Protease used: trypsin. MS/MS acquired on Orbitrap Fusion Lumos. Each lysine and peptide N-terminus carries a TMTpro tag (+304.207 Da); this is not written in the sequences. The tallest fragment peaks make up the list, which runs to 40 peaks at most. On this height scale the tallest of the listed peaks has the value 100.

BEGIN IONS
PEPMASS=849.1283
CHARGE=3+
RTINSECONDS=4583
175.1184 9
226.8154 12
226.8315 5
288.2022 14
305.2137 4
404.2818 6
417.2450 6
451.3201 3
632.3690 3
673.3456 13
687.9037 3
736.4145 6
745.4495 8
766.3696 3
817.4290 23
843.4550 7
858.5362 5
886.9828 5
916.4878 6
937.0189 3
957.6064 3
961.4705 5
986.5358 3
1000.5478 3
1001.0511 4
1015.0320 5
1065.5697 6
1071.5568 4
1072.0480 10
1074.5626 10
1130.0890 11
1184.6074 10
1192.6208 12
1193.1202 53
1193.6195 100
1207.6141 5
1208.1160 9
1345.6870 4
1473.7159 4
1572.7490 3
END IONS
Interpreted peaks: 175.1184 (y1) | 288.2022 (y2) | 417.2450 (y3) | 961.4705 (y9) | 1074.5626 (y10) | 1345.6870 (y12) | 673.3456 (y12++) | 1071.5568 (y20++) | 404.2818 (b1) | 632.3690 (b4) | 745.4495 (b5) | 858.5362 (b6) | 957.6064 (b7) | 736.4145 (b11++) | 886.9828 (b14++) | 1000.5478 (b17++) | 843.4550 (p-NH3+++) | 305.2137 (cleaved tag) | 1001.0511 (b17++ isotope)
Peptide: VNGGLLVQDRDLGMVGAEELR (prob. 99%)
Mods: only the fixed ones
Calculated mass: 2544.3655 Da
Matched intensity: 29%
Backbone bonds with an ion: 13 of 20
Neutral mass: 2544.363 Da